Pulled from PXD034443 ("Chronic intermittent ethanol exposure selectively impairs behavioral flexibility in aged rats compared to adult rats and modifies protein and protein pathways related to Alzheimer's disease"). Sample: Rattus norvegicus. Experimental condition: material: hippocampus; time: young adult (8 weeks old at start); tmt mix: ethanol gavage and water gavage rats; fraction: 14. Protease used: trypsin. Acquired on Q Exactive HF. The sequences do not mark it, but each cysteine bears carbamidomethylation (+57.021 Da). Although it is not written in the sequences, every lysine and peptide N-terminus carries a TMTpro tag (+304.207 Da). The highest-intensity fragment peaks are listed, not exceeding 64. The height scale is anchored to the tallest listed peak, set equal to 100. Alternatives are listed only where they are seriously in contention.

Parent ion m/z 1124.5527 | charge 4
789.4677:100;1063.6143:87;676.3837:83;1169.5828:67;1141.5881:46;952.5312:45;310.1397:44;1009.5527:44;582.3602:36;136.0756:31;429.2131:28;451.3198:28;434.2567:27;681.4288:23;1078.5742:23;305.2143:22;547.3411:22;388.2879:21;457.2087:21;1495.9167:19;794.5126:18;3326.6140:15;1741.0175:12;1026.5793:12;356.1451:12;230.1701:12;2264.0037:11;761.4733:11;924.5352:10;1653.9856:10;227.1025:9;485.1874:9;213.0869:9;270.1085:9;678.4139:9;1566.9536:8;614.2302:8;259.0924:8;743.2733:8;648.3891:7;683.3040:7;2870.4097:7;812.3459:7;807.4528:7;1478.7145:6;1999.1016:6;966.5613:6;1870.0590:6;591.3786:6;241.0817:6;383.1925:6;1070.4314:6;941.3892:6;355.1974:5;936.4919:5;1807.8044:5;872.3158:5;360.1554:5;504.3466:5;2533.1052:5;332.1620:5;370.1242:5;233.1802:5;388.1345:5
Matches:
* EIELYGCPPDFPEEEEEEEESSAKPGDIVMK, 0.99
Modifications: only the fixed ones | Calculated mass: 4494.1804 Da | Mass error: +0.3 ppm | Share of listed intensity explained: 85% | Bonds covered: 21 of 30 | Observed mass: 4494.182 Da | Residues whose order the peaks leave open: P8-D10, P12-E18, G26-D27
Ion assignments:
- imm Y, 136.0756
- internal PD, 213.0869
- internal PE, 227.1025
- internal EE-H2O, 241.0817
- internal EE, 259.0924
- internal PGD, 270.1085
- whole tag, 305.2143
- internal PPD, 310.1397
- internal PEE, 356.1451
- internal PDF, 360.1554
- internal EEE-H2O, 370.1242
- internal PGDI, 383.1925
- internal EEE, 388.1345
- b1, 434.2567
- y1, 451.3198
- internal PPDF, 457.2087
- internal PEEE, 485.1874
- internal AK, 504.3466
- b2, 547.3411
- y2, 582.3602
- internal SAK, 591.3786
- internal PEEEE, 614.2302
- a3, 648.3891
- b3, 676.3837
- internal SSAK, 678.4139
- y3, 681.4288
- internal PPDFPE, 683.3040
- internal PEEEEE, 743.2733
- a4, 761.4733
- b4, 789.4677
- y4, 794.5126
- a5, 924.5352
- b5, 952.5312
- y6, 966.5613
- b6, 1009.5527
- y7, 1063.6143
- a7, 1141.5881
- b7, 1169.5828
- b10, 1478.7145
- y8, 1495.9167
- y9, 1566.9536
- y10, 1653.9856
- y11, 1741.0175
- y12, 1870.0590
- y13, 1999.1016
- y20, 2870.4097
- y24, 3326.6140